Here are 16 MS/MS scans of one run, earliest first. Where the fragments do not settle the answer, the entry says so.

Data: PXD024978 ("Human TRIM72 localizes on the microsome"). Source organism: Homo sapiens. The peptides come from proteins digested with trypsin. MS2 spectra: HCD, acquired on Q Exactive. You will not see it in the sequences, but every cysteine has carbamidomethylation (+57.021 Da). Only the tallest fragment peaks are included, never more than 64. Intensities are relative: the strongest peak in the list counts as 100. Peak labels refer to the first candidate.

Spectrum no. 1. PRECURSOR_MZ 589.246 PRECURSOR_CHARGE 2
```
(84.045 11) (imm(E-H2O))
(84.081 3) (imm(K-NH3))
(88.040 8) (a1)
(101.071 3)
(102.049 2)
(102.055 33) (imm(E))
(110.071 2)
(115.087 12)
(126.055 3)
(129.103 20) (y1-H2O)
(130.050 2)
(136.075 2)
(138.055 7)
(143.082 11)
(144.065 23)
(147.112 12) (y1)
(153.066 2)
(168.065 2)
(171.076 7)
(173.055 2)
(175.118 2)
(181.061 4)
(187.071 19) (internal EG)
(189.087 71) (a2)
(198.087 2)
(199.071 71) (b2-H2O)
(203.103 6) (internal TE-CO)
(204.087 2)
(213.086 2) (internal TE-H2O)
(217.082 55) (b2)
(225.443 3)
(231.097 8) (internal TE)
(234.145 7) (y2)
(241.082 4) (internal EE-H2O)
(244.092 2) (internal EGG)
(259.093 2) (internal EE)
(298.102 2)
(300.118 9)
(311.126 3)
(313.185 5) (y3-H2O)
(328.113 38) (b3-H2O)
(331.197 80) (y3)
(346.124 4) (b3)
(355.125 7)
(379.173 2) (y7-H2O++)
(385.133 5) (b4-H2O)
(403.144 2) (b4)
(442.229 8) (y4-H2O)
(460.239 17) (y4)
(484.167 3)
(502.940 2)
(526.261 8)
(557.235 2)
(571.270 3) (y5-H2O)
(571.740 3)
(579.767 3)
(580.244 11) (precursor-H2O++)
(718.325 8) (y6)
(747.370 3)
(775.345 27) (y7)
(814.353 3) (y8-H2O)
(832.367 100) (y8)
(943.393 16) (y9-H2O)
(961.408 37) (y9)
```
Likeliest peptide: DTEGGEEEPSK
Assignment confidence: 99%
Other possibilities: none found

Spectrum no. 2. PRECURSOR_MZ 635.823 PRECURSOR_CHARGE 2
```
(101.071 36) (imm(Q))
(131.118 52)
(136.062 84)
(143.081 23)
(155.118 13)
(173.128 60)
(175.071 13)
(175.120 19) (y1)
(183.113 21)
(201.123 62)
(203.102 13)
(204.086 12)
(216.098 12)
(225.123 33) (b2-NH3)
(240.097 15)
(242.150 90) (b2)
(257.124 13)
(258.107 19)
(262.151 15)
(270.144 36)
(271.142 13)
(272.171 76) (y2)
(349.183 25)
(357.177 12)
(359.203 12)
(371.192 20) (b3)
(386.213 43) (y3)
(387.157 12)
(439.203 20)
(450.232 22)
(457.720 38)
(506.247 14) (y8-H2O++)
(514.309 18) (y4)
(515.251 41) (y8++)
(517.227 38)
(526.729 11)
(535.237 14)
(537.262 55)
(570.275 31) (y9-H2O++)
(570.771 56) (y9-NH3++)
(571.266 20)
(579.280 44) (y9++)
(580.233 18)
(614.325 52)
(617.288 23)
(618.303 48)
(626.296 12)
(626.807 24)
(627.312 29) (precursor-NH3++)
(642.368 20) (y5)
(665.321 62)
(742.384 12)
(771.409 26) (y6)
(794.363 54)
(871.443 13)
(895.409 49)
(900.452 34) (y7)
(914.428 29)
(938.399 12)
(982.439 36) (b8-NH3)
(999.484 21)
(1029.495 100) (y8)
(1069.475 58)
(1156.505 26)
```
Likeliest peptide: LQEEEQKNPR
Assignment confidence: 99%
Other possibilities: none found
Looks chimeric with: LSSSTEQSTSSR [z=2] - b2 201.123, y2 262.151, y3 349.183, y4 450.232, y5 537.262, y6 665.321, y7 794.363, y8 895.409, y10 1069.475, y11 1156.505

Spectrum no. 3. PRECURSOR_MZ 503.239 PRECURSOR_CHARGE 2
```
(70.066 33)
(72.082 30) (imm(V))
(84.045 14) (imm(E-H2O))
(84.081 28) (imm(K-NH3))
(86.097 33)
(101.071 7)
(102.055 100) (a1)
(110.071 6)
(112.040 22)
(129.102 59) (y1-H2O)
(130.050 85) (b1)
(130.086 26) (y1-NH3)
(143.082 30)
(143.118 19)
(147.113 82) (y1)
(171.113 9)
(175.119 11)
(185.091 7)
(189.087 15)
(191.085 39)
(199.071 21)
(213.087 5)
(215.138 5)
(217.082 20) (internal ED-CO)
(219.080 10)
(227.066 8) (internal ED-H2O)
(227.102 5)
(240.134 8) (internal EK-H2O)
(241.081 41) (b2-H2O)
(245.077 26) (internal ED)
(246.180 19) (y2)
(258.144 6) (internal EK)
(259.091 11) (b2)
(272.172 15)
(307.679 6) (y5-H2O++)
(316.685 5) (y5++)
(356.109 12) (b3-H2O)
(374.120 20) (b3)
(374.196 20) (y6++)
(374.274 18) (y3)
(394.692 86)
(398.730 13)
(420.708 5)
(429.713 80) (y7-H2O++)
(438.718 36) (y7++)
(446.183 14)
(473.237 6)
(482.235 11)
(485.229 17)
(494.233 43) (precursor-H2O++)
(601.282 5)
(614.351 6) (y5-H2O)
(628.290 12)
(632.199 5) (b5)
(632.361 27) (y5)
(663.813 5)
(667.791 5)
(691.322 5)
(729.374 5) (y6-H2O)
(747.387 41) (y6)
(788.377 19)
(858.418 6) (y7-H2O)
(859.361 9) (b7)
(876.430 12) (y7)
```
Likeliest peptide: (+42.01)-SEDEEKVK
Assignment confidence: 99%
Other possibilities: none found

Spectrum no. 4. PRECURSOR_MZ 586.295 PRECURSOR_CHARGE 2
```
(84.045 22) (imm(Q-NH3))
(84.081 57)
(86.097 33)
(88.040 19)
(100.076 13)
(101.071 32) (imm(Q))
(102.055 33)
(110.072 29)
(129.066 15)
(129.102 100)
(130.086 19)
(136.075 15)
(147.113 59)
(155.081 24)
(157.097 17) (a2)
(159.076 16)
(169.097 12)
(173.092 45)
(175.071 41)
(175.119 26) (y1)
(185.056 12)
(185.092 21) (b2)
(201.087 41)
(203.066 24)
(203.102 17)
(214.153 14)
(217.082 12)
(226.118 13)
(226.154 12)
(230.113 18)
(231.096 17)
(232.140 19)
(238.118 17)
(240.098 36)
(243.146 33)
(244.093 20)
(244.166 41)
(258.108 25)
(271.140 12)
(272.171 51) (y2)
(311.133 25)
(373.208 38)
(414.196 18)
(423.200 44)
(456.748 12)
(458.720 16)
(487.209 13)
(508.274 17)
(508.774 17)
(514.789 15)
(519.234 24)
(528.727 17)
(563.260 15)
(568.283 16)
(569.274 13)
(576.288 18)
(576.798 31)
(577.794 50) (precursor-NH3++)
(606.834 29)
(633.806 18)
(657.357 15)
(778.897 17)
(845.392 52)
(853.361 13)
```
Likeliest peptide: SPSAVAMQAGPR
Assignment confidence: 40%
Other possibilities: another sequence or form (confidence 60%)

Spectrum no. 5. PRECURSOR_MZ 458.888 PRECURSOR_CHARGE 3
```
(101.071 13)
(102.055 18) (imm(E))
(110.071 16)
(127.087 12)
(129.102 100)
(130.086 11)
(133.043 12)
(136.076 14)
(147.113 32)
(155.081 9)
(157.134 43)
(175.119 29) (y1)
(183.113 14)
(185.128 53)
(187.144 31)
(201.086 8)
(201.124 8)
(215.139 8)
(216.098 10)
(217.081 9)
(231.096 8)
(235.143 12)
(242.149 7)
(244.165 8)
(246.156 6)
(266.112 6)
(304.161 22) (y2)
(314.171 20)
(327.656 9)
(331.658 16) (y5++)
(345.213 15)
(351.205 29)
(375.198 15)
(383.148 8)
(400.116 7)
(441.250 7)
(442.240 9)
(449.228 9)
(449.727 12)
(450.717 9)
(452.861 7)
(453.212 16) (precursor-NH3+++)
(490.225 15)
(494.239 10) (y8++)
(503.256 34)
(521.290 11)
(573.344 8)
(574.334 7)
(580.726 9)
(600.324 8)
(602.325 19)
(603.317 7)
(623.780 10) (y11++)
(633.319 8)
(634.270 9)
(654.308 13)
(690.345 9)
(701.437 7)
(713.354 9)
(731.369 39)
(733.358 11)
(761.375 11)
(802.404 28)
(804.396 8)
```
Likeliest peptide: KDGSPLDDKDER
Assignment confidence: 90%
Other possibilities: none found
Looks chimeric with: IAEVGAGGNK [z=2] - y1 147.113, b2 185.128, b3 314.171, y4 375.198, y6 503.256, y7 602.325, y8 731.369, y9 802.404

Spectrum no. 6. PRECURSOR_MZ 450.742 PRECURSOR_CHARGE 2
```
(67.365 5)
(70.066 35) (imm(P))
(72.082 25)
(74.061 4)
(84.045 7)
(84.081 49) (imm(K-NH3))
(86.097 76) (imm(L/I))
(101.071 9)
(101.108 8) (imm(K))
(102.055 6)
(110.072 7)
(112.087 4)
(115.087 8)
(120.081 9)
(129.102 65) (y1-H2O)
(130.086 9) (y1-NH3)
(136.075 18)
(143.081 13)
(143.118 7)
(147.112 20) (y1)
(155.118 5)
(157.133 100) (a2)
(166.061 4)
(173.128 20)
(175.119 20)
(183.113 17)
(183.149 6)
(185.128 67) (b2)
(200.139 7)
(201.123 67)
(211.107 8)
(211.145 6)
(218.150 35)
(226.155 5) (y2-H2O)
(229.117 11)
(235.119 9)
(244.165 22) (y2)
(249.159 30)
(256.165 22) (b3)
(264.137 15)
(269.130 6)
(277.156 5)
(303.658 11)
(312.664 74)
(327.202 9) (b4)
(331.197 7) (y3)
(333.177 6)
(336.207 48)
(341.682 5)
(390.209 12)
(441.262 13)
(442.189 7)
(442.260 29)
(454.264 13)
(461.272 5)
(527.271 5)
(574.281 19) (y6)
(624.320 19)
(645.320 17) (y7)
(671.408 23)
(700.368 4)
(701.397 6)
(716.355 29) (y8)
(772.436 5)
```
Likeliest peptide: ALAAGADSPK
Assignment confidence: 99%
Other possibilities: none found

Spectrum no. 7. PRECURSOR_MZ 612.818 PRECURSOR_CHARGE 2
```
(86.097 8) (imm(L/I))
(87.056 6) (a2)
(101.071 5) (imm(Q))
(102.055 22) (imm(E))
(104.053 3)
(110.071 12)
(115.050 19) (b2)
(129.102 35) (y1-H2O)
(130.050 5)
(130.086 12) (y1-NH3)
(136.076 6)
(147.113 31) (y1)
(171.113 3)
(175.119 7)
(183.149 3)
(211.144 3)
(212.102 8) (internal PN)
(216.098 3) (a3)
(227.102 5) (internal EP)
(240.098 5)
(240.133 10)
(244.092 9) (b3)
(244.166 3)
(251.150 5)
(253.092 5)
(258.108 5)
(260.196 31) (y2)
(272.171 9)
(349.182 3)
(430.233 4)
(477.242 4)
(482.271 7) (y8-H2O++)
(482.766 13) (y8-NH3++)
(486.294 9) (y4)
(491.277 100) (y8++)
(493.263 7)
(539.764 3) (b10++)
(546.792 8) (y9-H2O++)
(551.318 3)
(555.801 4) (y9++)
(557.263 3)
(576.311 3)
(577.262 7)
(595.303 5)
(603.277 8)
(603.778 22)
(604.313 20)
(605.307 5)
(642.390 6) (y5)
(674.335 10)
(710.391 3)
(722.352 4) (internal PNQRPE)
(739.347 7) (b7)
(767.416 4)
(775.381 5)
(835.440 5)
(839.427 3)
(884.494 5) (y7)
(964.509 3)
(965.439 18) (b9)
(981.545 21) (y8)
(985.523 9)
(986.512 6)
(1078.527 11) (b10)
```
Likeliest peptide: GGEPNQRPELK
Assignment confidence: 99%
Other possibilities: none found

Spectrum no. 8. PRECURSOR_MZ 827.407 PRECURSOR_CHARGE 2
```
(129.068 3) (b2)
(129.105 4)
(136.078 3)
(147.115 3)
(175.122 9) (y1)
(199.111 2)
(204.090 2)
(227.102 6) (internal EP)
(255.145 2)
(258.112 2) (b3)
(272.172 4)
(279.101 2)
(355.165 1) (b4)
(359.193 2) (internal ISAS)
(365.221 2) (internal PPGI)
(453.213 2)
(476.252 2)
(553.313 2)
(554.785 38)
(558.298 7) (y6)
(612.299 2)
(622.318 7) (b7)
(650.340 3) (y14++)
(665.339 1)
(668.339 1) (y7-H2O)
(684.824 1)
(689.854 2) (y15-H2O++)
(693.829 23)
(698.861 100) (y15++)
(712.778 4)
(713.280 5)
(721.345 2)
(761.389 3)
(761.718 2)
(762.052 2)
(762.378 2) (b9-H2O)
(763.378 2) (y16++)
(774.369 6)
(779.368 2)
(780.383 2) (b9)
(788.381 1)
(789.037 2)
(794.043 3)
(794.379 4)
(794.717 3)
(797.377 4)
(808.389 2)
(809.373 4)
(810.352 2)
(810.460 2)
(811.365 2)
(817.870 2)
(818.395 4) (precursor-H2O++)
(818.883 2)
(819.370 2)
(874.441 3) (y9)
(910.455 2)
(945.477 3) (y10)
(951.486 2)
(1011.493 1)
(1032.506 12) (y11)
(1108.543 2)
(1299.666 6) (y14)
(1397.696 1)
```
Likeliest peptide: GAEPPGISASTQPASAGR
Assignment confidence: 90%
Other possibilities: none found

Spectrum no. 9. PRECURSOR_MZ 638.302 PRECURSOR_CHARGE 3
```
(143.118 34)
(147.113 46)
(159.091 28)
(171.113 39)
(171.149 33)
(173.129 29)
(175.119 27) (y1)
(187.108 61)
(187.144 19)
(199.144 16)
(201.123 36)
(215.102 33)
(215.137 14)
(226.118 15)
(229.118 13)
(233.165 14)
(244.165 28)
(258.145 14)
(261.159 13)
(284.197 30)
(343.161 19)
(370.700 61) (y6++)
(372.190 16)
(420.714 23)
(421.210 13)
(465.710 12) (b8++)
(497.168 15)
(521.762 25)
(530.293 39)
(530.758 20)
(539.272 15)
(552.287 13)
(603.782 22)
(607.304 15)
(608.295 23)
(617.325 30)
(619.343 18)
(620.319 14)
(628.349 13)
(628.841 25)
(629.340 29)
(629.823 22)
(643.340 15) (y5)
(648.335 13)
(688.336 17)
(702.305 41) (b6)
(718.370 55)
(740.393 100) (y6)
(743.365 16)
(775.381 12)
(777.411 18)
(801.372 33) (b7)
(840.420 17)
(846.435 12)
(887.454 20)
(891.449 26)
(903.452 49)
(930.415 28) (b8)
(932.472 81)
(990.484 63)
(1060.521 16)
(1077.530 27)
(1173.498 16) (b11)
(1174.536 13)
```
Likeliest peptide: REESEAVEAGDPPEELR
Assignment confidence: 90%
Other possibilities: none found
Looks chimeric with: GLLSGQTSPTNAK [z=2] - y1 147.113, b2 171.113, b3 284.197, y5 530.293, y6 617.325, y7 718.370, y8 846.435, y9 903.452, y10 990.484

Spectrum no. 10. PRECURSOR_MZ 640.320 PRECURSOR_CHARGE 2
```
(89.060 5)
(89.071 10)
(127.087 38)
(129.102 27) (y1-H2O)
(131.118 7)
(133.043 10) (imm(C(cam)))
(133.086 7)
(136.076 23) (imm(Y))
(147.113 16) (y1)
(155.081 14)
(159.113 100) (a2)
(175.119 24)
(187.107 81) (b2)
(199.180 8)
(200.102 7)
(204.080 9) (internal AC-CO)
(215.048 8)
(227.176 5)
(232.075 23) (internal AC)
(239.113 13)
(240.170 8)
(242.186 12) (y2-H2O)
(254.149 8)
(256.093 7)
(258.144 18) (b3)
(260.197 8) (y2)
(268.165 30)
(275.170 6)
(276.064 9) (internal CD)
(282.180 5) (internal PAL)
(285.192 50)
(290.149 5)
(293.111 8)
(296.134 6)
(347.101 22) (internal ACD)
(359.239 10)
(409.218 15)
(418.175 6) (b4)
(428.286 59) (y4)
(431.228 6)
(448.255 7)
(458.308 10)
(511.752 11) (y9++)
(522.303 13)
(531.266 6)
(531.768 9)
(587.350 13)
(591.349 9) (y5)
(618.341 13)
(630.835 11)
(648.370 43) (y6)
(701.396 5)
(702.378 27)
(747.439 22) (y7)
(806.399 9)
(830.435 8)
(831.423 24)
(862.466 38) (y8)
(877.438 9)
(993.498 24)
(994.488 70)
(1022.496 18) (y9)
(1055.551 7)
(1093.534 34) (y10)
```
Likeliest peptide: SVACDVGYPALK
Assignment confidence: 99%
Other possibilities: none found

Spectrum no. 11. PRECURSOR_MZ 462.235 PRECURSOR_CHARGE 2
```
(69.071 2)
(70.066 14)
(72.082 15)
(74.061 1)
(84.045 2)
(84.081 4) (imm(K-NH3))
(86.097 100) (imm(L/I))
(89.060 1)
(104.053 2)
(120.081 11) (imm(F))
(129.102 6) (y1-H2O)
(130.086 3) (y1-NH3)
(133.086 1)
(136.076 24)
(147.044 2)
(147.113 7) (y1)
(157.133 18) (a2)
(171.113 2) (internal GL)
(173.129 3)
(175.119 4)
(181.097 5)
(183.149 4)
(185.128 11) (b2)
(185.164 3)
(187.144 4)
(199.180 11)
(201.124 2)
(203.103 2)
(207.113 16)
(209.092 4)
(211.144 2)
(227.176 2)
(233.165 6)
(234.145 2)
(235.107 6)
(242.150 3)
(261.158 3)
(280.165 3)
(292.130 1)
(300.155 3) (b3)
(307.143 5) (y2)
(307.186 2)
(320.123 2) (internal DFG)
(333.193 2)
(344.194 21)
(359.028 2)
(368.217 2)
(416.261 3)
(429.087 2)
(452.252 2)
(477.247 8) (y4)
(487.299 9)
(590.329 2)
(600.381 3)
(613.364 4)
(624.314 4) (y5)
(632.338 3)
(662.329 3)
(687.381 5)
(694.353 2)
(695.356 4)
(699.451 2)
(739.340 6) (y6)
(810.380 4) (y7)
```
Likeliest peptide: IADFGLCK
Assignment confidence: 99%
Other possibilities: none found

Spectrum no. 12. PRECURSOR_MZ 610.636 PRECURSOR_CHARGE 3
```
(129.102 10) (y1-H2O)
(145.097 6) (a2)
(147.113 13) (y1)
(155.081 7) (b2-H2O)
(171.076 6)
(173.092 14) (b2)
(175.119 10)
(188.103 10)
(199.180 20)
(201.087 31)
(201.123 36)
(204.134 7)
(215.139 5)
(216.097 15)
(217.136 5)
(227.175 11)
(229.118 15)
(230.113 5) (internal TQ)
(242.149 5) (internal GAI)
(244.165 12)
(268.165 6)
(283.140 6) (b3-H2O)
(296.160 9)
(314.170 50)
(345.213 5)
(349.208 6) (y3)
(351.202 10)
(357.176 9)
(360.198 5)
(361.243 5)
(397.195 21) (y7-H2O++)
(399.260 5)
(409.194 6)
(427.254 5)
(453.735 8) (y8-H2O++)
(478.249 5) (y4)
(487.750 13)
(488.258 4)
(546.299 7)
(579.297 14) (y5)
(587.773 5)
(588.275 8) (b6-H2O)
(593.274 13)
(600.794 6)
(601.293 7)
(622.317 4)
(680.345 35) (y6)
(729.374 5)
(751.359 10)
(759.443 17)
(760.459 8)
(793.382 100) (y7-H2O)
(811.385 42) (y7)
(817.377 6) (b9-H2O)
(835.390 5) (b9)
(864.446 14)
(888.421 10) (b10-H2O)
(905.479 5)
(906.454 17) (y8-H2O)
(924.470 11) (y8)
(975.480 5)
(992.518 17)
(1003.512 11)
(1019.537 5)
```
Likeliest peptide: ATQFTGATGAIMTTETTK
Assignment confidence: 99%
Other possibilities: none found

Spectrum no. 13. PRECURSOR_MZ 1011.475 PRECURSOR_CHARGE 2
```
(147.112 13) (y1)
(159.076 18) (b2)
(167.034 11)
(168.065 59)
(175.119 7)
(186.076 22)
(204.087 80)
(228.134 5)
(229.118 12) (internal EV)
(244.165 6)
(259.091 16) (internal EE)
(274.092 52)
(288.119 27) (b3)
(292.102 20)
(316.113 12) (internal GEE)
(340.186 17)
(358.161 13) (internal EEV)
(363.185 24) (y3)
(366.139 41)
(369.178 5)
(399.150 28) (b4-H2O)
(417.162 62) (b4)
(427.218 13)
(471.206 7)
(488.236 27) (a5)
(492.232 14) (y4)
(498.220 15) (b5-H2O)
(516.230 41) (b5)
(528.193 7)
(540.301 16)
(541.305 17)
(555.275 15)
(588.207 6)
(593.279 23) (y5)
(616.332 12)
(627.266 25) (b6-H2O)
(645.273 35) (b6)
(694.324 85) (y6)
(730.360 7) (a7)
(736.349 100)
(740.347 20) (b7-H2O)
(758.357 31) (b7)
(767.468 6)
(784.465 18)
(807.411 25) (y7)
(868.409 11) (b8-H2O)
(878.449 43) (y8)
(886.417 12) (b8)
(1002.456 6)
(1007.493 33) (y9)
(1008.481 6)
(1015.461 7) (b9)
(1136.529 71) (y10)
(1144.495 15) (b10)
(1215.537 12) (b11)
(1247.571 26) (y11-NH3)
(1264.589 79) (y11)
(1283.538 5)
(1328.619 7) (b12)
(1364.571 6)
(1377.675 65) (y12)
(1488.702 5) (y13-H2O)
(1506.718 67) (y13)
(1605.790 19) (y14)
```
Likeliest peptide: TGEEVELQEEAITTESEK
Assignment confidence: 99%
Other possibilities: none found

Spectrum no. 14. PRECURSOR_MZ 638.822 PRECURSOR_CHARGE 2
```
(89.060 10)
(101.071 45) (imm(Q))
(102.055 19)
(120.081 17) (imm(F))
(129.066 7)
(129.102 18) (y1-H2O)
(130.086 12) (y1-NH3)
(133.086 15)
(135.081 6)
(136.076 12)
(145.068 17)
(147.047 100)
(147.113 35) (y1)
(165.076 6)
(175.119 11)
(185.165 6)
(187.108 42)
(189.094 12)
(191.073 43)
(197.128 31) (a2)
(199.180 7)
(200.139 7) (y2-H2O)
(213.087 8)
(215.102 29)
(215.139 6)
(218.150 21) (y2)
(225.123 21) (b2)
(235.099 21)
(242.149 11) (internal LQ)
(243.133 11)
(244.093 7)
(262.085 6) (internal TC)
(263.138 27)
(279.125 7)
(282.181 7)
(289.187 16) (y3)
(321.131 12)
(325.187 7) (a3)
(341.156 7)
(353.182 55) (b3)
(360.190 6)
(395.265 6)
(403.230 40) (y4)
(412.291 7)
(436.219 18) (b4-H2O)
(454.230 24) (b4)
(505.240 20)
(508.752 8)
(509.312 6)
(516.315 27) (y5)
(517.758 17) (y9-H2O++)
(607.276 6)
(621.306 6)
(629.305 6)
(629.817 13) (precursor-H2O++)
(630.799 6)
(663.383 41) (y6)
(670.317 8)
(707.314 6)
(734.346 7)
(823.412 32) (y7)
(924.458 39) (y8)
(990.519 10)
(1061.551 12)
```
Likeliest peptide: (-17.03)-QLQTCFINAAK
Assignment confidence: 99%
Other possibilities: none found

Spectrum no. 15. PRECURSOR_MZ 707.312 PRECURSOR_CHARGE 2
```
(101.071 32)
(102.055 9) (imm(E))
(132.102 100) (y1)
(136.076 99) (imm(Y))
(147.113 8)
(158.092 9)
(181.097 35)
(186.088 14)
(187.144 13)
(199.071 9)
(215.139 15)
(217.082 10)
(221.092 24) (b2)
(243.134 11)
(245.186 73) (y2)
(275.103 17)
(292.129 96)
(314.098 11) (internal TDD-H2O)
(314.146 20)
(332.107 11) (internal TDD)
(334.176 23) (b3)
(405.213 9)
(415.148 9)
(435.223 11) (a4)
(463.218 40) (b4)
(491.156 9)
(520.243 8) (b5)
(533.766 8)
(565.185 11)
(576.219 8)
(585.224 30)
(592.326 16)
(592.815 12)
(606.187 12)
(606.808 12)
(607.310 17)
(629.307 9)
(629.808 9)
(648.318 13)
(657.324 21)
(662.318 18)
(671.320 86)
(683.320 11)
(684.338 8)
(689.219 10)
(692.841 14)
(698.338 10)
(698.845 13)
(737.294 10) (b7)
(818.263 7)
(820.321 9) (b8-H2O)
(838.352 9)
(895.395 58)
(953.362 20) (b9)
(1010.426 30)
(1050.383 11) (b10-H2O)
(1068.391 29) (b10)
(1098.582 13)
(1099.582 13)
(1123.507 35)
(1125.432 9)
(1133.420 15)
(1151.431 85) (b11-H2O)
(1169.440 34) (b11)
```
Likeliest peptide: YGLEGGCTDDTLL
Assignment confidence: 99%
Other possibilities: none found
Looks chimeric with: YQIDPDACFSAK [z=2] - y1 147.113, b2 292.129, b3 405.213, y6 683.320, y8 895.395, y9 1010.426, y10 1123.507

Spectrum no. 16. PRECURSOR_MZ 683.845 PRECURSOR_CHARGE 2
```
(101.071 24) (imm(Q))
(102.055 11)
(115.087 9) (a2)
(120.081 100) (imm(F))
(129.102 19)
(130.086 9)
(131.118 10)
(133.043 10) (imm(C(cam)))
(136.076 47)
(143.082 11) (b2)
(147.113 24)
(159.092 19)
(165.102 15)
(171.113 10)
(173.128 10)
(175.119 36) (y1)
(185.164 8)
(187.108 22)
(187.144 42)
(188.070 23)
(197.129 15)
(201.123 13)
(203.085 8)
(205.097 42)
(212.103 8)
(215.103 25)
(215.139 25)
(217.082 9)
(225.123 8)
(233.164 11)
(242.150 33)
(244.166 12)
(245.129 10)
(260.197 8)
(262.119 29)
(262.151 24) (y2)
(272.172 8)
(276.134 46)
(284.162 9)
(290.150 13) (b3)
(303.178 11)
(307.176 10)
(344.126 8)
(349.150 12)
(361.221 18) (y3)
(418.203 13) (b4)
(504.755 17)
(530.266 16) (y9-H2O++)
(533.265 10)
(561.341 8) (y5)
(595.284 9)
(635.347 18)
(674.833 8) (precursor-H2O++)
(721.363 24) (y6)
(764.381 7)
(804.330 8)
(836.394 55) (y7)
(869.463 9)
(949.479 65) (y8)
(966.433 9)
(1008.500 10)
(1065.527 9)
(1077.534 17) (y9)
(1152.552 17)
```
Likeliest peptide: AAFQLDCSIVSR
Assignment confidence: 99%
Other possibilities: none found